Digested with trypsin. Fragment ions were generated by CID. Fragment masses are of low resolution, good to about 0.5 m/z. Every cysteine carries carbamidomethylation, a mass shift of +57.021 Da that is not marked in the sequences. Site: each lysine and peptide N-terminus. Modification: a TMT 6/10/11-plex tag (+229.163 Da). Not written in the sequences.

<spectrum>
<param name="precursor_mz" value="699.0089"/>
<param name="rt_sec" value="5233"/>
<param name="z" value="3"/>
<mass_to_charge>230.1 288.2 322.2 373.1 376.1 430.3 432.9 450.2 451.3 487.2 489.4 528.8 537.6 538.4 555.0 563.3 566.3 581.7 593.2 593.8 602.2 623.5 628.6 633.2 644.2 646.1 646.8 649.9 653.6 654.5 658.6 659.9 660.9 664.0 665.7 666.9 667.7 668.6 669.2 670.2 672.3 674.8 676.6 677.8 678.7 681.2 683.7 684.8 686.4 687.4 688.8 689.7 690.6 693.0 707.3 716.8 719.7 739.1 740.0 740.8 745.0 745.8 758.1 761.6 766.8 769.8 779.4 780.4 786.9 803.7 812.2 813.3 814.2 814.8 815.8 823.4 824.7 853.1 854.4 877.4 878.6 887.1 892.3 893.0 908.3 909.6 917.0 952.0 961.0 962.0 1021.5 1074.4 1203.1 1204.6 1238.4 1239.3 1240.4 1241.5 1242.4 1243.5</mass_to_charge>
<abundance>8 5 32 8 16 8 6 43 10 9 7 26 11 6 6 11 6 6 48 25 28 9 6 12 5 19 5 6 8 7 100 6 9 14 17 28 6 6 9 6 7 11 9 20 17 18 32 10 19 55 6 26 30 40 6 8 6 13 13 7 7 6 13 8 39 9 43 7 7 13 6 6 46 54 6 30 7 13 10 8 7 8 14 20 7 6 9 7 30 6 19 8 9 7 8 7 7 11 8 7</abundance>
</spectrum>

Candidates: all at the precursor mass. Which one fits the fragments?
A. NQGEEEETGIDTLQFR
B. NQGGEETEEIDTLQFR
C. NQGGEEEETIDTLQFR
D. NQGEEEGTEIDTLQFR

D, that is, NQGEEEGTEIDTLQFR.

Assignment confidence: 99%
Annotated peaks:
322.2 y2
450.2 y3
451.3 y3 13C
528.8 b8-H2O++
537.6 b8++
563.3 y4
593.2 b9-H2O++
602.2 b9++
649.9 b10-H2O++
658.6 b10++
693.0 parent-H2O+++
707.3 b11-H2O++
766.8 b12++
779.4 y6
780.4 y6 13C
823.4 b13++
961.0 b15++
1021.5 y8
1074.4 b8